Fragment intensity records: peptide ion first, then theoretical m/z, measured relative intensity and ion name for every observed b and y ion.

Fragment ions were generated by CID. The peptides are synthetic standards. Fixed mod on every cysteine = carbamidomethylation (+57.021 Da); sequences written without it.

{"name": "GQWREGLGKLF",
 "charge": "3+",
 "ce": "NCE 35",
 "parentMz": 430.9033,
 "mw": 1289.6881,
 "mz": [166.086, 186.087, 204.136, 232.647, 264.638, 279.170, 289.189, 317.700, 329.159, 357.670, 372.167, 382.221, 407.265, 414.212, 442.722, 460.272, 464.287, 506.770, 528.268, 563.312, 577.371, 617.341, 634.392, 657.310, 714.332, 763.435, 827.416, 884.437, 919.536, 1012.532],
 "intensity": [23, 84, 1, 1, 8, 11, 13, 9, 9, 20, 8, 8, 7, 62, 2, 40, 100, 5, 5, 23, 17, 2, 16, 7, 5, 4, 3, 1, 1, 1],
 "label": ["y1", "b2", "y3++", "y4++", "b4++", "y2", "y5++", "y6++", "b5++", "b6++", "b3", "y7++", "y3", "b7++", "b8++", "y8++", "y4", "b9++", "b4", "b10++", "y5", "y10++", "y6", "b5", "b6", "y7", "b7", "b8", "y8", "b9"]}

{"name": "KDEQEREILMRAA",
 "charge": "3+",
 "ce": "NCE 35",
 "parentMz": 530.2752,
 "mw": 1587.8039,
 "mz": [159.100, 161.092, 187.090, 224.620, 244.129, 251.119, 281.163, 315.640, 317.193, 337.705, 373.172, 393.691, 402.226, 448.234, 458.212, 480.276, 501.230, 514.754, 544.798, 561.318, 571.296, 608.827, 630.273, 673.348, 674.402, 714.867, 730.862, 750.385, 786.374, 803.444, 915.417, 959.545, 1028.501],
 "intensity": [1, 1, 1, 1, 1, 1, 1, 1, 1, 1, 1, 1, 1, 4, 2, 6, 6, 2, 2, 7, 1, 9, 1, 30, 6, 1, 100, 1, 1, 2, 1, 1, 1],
 "label": ["y3++", "y2", "b3++", "y4++", "b2", "b4++", "y5++", "b5++", "y3", "y6++", "b3", "b6++", "y7++", "y4", "b7++", "y8++", "b4", "b8++", "y9++", "y5", "b9++", "y10++", "b5", "y11++", "y6", "b11++", "y12++", "b12++", "b6", "y7", "b7", "y8", "b8"]}

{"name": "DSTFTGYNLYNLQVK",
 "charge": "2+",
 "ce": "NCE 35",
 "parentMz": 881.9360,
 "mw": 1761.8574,
 "mz": [246.181, 304.114, 374.240, 439.261, 451.182, 487.324, 496.282, 552.230, 601.367, 606.325, 609.251, 656.848, 730.383, 764.430, 772.315, 780.906, 824.422, 877.514, 886.358, 991.557, 999.442, 1154.620, 1162.505, 1211.642, 1276.548, 1312.690, 1389.632, 1459.758, 1517.691, 1560.806, 1616.759, 1647.838],
 "intensity": [1, 2, 20, 1, 5, 22, 1, 15, 58, 3, 6, 9, 32, 84, 52, 23, 9, 1, 1, 89, 38, 37, 21, 100, 12, 74, 33, 6, 16, 2, 22, 1],
 "label": ["y2", "b3", "y3", "y7++", "b4", "y4", "y8++", "b5", "y5", "y10++", "b6", "y11++", "y12++", "y6", "b7", "y13++", "y14++", "y7", "b8", "y8", "b9", "y9", "b10", "y10", "b11", "y11", "b12", "y12", "b13", "y13", "b14", "y14"]}

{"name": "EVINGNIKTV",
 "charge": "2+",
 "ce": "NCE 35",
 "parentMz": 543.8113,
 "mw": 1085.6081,
 "mz": [219.134, 229.118, 316.192, 342.202, 347.229, 373.214, 429.756, 434.748, 456.245, 460.313, 479.290, 485.272, 513.267, 574.356, 627.310, 631.377, 740.394, 745.420, 858.504, 868.489, 957.573, 969.536],
 "intensity": [76, 28, 1, 10, 100, 46, 56, 4, 8, 22, 3, 75, 4, 10, 7, 53, 44, 90, 67, 60, 1, 14],
 "label": ["y2", "b2", "y6++", "b3", "y3", "y7++", "y8++", "b8++", "b4", "y4", "y9++", "b9++", "b5", "y5", "b6", "y6", "b7", "y7", "y8", "b8", "y9", "b9"]}

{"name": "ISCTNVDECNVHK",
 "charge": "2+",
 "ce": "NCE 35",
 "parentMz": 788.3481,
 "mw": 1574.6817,
 "mz": [284.172, 361.154, 383.240, 451.195, 462.202, 497.283, 576.245, 608.275, 657.314, 675.313, 688.290, 715.295, 731.806, 901.383, 919.383, 1000.452, 1079.413, 1114.495, 1193.456, 1215.542, 1292.525, 1375.573, 1429.583, 1462.605],
 "intensity": [11, 2, 5, 1, 2, 9, 8, 8, 34, 20, 61, 12, 49, 100, 5, 38, 3, 30, 3, 32, 15, 2, 13, 1],
 "label": ["y2", "b3", "y3", "y7++", "b4", "y4", "b5", "y10++", "y5", "b6", "y11++", "b12++", "y12++", "y7", "b8", "y8", "b9", "y9", "b10", "y10", "b11", "y11", "b12", "y12"]}

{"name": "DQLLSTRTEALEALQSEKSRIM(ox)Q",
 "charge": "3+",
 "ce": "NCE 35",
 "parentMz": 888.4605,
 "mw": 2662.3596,
 "mz": [282.152, 294.112, 357.177, 389.716, 407.196, 454.237, 458.248, 470.261, 522.770, 557.293, 558.288, 561.782, 563.297, 618.324, 650.329, 653.843, 658.341, 679.352, 714.870, 718.364, 771.412, 774.906, 778.424, 810.425, 835.441, 874.946, 878.957, 907.467, 915.489, 925.470, 943.479, 994.499, 1003.520, 1007.526, 1044.532, 1051.042, 1054.044, 1097.560, 1115.569, 1122.557, 1129.093, 1154.102, 1185.635, 1210.644, 1228.653, 1235.641, 1274.674, 1306.678, 1357.696, 1428.733, 1435.721, 1541.817, 1548.805, 1669.875, 1885.950],
 "intensity": [2, 3, 37, 15, 7, 7, 4, 14, 9, 11, 23, 7, 19, 16, 51, 12, 21, 29, 52, 18, 32, 24, 55, 36, 57, 24, 100, 34, 5, 17, 14, 67, 7, 11, 32, 12, 16, 35, 47, 68, 52, 9, 40, 19, 30, 13, 5, 13, 44, 25, 12, 26, 1, 8, 3],
 "label": ["y4++", "y2", "b3", "y6++", "y3", "y7++", "b8++", "b4", "b9++", "b5", "b10++", "y9++", "y4", "y10++", "y5", "y11++", "b6", "b12++", "b13++", "y12++", "b14++", "y13++", "y6", "y14++", "b15++", "y15++", "b16++", "y7", "b8", "y16++", "b17++", "y8", "y17++", "b18++", "b9", "b19++", "y18++", "y19++", "b10", "y9", "b20++", "y20++", "b21++", "y21++", "b11", "y10", "y22++", "y11", "b12", "b13", "y12", "b14", "y13", "b15", "b17"]}

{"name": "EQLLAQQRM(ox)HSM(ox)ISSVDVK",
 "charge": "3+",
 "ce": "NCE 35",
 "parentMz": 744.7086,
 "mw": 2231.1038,
 "mz": [246.181, 258.108, 274.158, 361.208, 371.193, 374.216, 460.277, 484.270, 484.277, 491.250, 547.309, 555.314, 559.779, 626.317, 633.297, 634.341, 669.833, 683.372, 711.347, 747.425, 775.377, 799.893, 811.431, 839.406, 843.409, 874.925, 894.460, 931.467, 936.459, 967.532, 981.492, 988.009, 993.972, 1043.506, 1052.038, 1114.567, 1118.551, 1251.626, 1338.658, 1421.688, 1485.694, 1598.778],
 "intensity": [17, 2, 1, 1, 2, 1, 1, 1, 1, 1, 1, 1, 1, 3, 1, 2, 2, 2, 6, 1, 3, 3, 1, 3, 6, 12, 2, 9, 2, 2, 3, 10, 100, 11, 1, 1, 1, 1, 1, 1, 1, 1],
 "label": ["y2", "b2", "y5++", "y3", "b3", "y7++", "y4", "b8++", "b4", "y9++", "y5", "b5", "y10++", "b10++", "y11++", "y6", "b11++", "b6", "y12++", "y7", "y13++", "b13++", "b7", "y14++", "b14++", "y15++", "y8", "y16++", "b16++", "b8", "y9", "y17++", "b17++", "b18++", "y18++", "b9", "y10", "b10", "b11", "y12", "b12", "b13"]}

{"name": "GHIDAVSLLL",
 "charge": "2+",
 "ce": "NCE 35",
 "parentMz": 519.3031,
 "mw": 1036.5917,
 "mz": [195.088, 245.186, 297.156, 308.172, 340.672, 358.270, 397.214, 423.199, 445.302, 453.756, 490.792, 494.236, 544.370, 593.304, 615.408, 680.336, 730.435, 793.420, 843.519, 906.504, 980.578],
 "intensity": [1, 7, 1, 1, 1, 1, 13, 1, 14, 100, 2, 1, 1, 13, 1, 2, 1, 27, 1, 7, 1],
 "label": ["b2", "y2", "b6++", "b3", "b7++", "y3", "b8++", "b4", "y4", "b9++", "y9++", "b5", "y5", "b6", "y6", "b7", "y7", "b8", "y8", "b9", "y9"]}